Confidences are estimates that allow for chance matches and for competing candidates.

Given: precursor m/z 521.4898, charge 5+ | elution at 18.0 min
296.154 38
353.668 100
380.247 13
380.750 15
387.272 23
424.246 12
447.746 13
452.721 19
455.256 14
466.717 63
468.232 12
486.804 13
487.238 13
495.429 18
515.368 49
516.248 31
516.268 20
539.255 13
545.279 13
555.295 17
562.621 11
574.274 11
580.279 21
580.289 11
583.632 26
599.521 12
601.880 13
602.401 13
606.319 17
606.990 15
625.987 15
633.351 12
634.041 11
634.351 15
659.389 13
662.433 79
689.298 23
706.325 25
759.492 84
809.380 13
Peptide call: RRYDDPEVQKDTKNVPFKIVR [high, 99%]
Calculated mass: 2602.3980 Da
Precursor mass error: +5.6 ppm
Intensity explained: 62%
Cleavages seen: 11 of 20
Taxon: Mus musculus
Observed mass: 2602.413 Da
Annotation:
m/z 353.67: b_5^2
m/z 759.49: y_6
m/z 662.43: y_5
m/z 466.72: b_7^2
m/z 515.37: y_4
m/z 296.15: b_4^2
m/z 516.25: b_8^2
m/z 706.33: b_5
m/z 689.30: b_5-17
m/z 387.27: y_3
m/z 580.28: b_9^2
m/z 486.80: y_8^2
m/z 380.25: y_6^2
m/z 468.23: b_11^3
m/z 574.27: b_4-17

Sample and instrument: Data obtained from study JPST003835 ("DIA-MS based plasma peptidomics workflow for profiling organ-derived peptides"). In terms of species, the sample is from Mus musculus. Recorded for this sample: material: liver; extract: endogenous peptide extract. Which protease was used? None; the peptides were measured undigested. The data come from timsTOF HT.